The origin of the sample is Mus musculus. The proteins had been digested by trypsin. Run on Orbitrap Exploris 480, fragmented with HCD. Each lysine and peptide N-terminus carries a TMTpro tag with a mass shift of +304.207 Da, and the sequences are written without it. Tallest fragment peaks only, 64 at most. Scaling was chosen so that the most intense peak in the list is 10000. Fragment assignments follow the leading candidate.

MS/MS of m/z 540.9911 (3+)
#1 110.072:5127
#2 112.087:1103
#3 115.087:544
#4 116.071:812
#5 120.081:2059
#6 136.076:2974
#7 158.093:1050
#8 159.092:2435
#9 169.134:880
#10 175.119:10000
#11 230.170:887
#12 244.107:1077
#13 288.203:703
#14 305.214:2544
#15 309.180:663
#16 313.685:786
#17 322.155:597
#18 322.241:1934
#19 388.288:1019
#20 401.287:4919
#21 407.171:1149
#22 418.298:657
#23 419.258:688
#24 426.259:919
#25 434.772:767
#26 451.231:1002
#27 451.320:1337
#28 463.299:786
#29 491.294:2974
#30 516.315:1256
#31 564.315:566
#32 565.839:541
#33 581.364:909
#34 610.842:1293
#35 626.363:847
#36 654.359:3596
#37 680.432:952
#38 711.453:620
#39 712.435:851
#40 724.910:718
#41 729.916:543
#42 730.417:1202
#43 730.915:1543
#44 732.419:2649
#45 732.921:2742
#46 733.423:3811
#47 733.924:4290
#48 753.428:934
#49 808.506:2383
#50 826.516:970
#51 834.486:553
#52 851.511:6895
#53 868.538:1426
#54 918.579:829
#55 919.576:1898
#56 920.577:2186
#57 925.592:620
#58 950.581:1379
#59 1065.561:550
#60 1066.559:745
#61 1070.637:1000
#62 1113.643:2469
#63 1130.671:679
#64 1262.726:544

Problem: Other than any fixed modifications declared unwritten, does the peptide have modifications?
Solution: No.

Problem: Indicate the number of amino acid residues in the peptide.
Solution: Residues: 10.

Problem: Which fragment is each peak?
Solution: y1 175.119; y2 288.203; y3 401.287; y4 516.315; y7 868.538; y7 2+ 434.772; y9 1130.671; y9 2+ 565.839; b1 491.294; b2 654.359; b3 753.428; b7 2+ 610.842; y1-NH3 158.093; y7-NH3 851.511; y7-NH3 2+ 426.259; y8-NH3 950.581; y9-NH3 1113.643; a1 463.299; a2 626.363; Imm-R-NH3 112.087; Imm-Y 136.076; Imm-W 159.092; cleaved tag 305.214

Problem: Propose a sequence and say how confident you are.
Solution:
* WYVPVRDLLR, probability 99%

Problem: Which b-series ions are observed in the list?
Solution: b1, b2, b3 and b7.

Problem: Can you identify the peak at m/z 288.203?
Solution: m/z 288.203 is labelled y2, which refers to the last 2 residues (LR), charge 1+.